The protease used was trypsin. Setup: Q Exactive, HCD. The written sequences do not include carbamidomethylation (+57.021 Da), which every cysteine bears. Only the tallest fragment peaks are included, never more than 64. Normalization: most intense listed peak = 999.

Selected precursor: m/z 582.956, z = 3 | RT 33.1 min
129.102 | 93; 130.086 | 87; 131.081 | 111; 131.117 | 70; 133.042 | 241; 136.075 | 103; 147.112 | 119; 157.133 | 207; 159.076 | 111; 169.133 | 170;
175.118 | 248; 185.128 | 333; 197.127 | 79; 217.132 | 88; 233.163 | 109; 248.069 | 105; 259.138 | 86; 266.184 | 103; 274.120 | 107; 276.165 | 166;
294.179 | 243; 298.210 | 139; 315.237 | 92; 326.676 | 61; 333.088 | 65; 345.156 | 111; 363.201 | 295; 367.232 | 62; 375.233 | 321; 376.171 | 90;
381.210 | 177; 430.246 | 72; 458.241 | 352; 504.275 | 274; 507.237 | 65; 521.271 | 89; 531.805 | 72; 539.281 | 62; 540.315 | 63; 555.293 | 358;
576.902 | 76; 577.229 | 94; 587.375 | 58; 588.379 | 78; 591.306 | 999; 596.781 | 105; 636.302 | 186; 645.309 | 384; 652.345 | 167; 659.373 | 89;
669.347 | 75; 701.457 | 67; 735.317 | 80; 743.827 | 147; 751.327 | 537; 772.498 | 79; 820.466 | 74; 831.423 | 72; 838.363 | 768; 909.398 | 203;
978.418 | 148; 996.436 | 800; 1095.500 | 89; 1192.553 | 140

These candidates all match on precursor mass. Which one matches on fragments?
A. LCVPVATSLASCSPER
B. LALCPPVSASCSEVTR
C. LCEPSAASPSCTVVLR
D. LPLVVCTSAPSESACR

LALCPPVSASCSEVTR, choice B. Matches (b and y ions) = 3 for A, 18 for B, 2 for C and 1 for D.

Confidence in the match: near certain, 99%
Identified fragments: SA-CO internal = 131.081, imm C(cam) = 133.042, a2 = 157.133, SA internal = 159.076, PV-CO internal = 169.133, y1 = 175.118, b2 = 185.128, PV internal = 197.127, SC internal = 248.069, y2-NH3 = 259.138, LC internal = 274.120, y2 = 276.165, PPV internal = 294.179, b3 = 298.210, ALC internal = 345.156, y3 = 375.233, y6^2+ = 376.171, PPVS internal = 381.210, a4 = 430.246, b4 = 458.241, y4 = 504.275, PPVSAS internal = 539.281, b5 = 555.293, y5 = 591.306, y11^2+ = 596.781, y12-H2O^2+ = 636.302, y12^2+ = 645.309, b6 = 652.345, y7 = 838.363, y8 = 909.398, y9-H2O = 978.418, y9 = 996.436, y10 = 1095.500, y11 = 1192.553